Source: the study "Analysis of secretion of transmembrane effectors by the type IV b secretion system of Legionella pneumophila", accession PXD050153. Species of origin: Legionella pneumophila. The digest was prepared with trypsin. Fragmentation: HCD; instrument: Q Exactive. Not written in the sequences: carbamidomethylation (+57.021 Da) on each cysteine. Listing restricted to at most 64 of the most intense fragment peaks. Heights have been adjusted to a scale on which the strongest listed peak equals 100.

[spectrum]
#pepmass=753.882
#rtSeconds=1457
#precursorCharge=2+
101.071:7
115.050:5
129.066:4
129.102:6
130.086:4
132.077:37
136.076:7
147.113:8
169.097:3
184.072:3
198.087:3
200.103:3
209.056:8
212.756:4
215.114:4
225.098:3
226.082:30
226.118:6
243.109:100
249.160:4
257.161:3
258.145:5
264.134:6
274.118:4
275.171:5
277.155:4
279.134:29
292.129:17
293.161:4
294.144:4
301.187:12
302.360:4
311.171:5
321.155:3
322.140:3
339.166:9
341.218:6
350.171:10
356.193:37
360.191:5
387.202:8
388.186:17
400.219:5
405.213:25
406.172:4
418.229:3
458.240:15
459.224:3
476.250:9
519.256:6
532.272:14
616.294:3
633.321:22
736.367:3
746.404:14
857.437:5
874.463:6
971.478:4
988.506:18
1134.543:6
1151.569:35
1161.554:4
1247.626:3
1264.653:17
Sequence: NQIYNQLTNE(+14.02)QK
Estimated probability: 90%
Not ruled out: -
Calculated mass: 1505.7474 Da
Share of listed intensity explained: 63%
Bond coverage: 10 of 11
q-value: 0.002
Neutral mass: 1505.749 Da
Stretches of unproven order: N1-Q2
Ions assigned:
m/z 243.109: b2+
m/z 356.193: b3+
m/z 1151.569: y9+
m/z 226.082: b2-NH3+
m/z 405.213: internal QIY
m/z 633.321: y5+
m/z 988.506: y8+
m/z 1264.653: y10+
m/z 746.404: y6+
m/z 532.272: y4+
m/z 339.166: b3-NH3+
m/z 147.113: y1+
m/z 136.076: Y immonium
m/z 101.071: Q immonium
m/z 1134.543: y9-NH3+
m/z 874.463: y7+
m/z 519.256: b4+
m/z 129.102: y1-H2O+
m/z 258.145: y2-NH3+
m/z 400.219: y3-H2O+
m/z 857.437: y7-NH3+
m/z 275.171: y2+
m/z 249.160: internal IY-CO
m/z 971.478: y8-NH3+
m/z 130.086: y1-NH3+
m/z 406.172: internal YNQ
m/z 277.155: internal IY
m/z 215.114: a2+
m/z 418.229: y3+
m/z 257.161: y2-H2O+
m/z 225.098: b2-H2O+
m/z 616.294: y5-NH3+
m/z 1247.626: y10-NH3+